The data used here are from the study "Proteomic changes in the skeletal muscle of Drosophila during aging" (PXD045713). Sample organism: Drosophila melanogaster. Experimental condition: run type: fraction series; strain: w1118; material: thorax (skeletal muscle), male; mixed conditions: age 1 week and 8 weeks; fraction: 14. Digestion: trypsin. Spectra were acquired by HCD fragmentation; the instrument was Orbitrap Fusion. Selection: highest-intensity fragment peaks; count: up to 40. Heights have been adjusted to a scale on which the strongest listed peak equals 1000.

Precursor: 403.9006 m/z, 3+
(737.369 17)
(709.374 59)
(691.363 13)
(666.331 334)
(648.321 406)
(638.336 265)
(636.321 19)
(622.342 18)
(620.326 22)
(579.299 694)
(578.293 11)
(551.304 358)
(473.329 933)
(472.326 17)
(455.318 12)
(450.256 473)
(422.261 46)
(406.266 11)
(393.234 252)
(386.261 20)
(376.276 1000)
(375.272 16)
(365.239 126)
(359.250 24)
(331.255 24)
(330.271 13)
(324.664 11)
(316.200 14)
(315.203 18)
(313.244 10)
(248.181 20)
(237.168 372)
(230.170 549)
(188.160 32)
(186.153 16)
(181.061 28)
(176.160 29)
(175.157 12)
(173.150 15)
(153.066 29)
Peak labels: 230.17 (tag ion) | 237.17 (y2^2+) | 316.20 (y4^2+) | 359.25 (y1-17) | 365.24 (a1) | 376.28 (y1) | 393.23 (b1) | 422.26 (a2) | 450.26 (b2) | 455.32 (y2-18) | 473.33 (y2) | 551.30 (a3) | 579.30 (b3) | 638.34 (a4) | 648.32 (b4-18) | 666.33 (b4) | 709.37 (a5) | 737.37 (b5)
Call: [TMT6plex]-YGESAPK[TMT6plex], 99%
Modifications: a TMT 6/10/11-plex tag on the N-terminus and a TMT 6/10/11-plex tag on K7
Elemental formula: C49[13C]8H90N10[15N]2O16
Mass error: -0.6 ppm
Observed mass: 1208.680 Da
Residues whose order the peaks leave open: none